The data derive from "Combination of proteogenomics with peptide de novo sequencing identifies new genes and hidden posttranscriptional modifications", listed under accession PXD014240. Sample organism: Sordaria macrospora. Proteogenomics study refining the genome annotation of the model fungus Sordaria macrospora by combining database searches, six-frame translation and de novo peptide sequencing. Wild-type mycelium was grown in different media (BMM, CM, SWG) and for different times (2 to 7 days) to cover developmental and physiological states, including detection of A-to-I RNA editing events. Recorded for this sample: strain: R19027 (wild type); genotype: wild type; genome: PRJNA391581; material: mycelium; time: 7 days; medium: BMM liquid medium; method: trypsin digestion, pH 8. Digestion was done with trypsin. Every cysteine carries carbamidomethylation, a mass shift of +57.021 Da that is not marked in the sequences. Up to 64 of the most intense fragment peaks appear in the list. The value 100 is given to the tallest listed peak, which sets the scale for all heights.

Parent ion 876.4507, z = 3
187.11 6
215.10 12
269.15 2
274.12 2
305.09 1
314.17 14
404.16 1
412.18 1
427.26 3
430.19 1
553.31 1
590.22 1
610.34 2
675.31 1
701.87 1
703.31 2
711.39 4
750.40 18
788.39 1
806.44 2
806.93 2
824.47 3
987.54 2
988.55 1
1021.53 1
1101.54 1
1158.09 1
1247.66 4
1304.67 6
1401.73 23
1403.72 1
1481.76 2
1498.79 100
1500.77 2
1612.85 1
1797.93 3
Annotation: 187.11 a(2)+, 215.10 b(2)+, 274.12 int. LC, 305.09 int. CSG, 314.17 b(3)+, 404.16 int. CSGV, 427.26 b(4)+, 553.31 y(4)+, 610.34 y(5)+, 675.31 int. PPGPYY, 711.39 y(6)+, 806.44 y(14)++, 824.47 y(7)+, 987.54 y(8)+, 1247.66 y(10)+, 1304.67 y(11)+, 1401.73 y(12)+, 1481.76 y(13)-NH3+, 1498.79 y(13)+, 1797.93 y(16)+
Rank 1: DVVLCSGVADLPPGPYYITGHQLR (confident, 99%)
Modifications: only the fixed ones
Formula: C118H183N31O35S
Monoisotopic mass: 2626.3214 Da
Precursor error: +3.4 ppm
Share of listed intensity explained: 83%
Bond coverage: 14 of 23
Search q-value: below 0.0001
Order not shown by the fragments: D1-V2, C5-V8, A9-D10, P15-Y16, H21-R24